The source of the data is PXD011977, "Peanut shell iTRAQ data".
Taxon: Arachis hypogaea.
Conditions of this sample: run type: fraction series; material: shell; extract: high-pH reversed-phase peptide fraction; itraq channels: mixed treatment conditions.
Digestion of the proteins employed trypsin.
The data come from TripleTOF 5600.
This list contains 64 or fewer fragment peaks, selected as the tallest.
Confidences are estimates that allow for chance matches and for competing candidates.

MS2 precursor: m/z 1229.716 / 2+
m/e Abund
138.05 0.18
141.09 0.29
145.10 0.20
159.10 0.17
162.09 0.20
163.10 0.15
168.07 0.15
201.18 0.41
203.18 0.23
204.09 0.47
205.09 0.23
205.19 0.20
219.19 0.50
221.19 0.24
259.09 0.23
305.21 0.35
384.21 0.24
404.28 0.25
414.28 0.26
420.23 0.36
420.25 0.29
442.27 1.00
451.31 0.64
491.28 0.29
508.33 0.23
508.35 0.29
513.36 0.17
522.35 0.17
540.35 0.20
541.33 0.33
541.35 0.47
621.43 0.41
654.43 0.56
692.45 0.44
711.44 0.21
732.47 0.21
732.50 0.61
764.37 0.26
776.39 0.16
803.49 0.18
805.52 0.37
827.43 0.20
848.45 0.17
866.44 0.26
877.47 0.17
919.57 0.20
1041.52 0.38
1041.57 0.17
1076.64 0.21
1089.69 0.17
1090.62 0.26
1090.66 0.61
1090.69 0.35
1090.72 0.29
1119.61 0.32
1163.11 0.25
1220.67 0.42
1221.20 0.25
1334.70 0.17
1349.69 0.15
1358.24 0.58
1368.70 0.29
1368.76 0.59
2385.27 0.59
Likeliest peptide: [iTRAQ8plex]-HVLGTNDVIDGLDIALGK[iTRAQ8plex] (confident)
Mods: an iTRAQ 8-plex tag on the N-terminus and an iTRAQ 8-plex tag on K18
Formula: C95[13C]14H184N28[15N]2O33
Monoisotopic mass: 2457.4052 Da
Intensity explained: 28%
Bond coverage: 10 of 17
Source protein: ER membrane protein complex subunit 1 (Ahy_A10g048168, A0A445B4I2)
Fragment matches: 414.28: a1 | 442.27: b1 | 451.31: y1 | 513.36: a2 | 541.33: b2 | 621.43: y3 | 654.43: b3 | 692.45: y4 | 711.44: b4 | 827.43: b13²⁺ | 1041.57: b7 | 1090.69: y8 | 1221.20: precursor-NH3²⁺ | 1368.76: b10